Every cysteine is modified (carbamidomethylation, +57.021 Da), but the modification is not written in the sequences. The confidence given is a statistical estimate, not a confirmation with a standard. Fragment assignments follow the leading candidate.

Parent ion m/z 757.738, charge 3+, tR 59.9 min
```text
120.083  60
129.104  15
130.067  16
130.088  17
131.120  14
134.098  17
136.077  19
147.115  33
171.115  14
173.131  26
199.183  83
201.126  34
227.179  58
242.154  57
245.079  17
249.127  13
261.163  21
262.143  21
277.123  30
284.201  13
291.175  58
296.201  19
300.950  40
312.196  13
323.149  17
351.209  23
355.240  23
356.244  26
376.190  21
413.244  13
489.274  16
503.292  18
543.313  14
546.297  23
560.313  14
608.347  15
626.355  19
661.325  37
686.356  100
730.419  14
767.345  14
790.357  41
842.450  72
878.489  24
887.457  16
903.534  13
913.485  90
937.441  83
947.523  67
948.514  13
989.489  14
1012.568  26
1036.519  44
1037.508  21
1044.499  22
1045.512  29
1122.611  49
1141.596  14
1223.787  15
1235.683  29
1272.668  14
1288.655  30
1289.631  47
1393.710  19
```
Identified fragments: 147.115 (y1 +K), 262.143 (y2 +D), 546.297 (y5 +ANV), 661.325 (y6 +D), 937.441 (y8 +FE), 1036.519 (y9 +V), 1393.710 (y12 +PFI), 201.126 (b2 +LS), 878.489 (b9), 1122.611 (b11 +PF), 1235.683 (b12 +I), 129.104 (y1-H2O), 130.088 (y1-NH3), 296.201 (b3-H2O), 173.131 (a2), 323.149 (internal GGHA), 376.190 (internal VFE), 413.244 (internal LELG), 120.083 (imm F)
Candidate peptides:
1. LSLELGGHAPFIVFEDANVDK (0.99)
Elemental formula: C104H159N25O32
Matched intensity: 31%
Cleavages seen: 9 of 20
Observed mass: 2270.192 Da
Stretches of unproven order: L1-S2, L3-A9, P10-F11, F14-E15, A17-V19
Likely interfering peptide: ILFEVAGVPEDVAR, 2+, precursor 757.92. Ions: 227.179 (b2), 503.292 (b4), 686.356 (y6), 730.419 (b7), 842.450 (y8), 913.485 (y9), 1141.596 (y11)

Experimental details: Recorded for this sample: material: bacterial cells; medium: meat simulation medium; time: exponential growth phase. Enzyme: trypsin. Fragmentation was carried out by HCD, with Q Exactive HF-X as the instrument.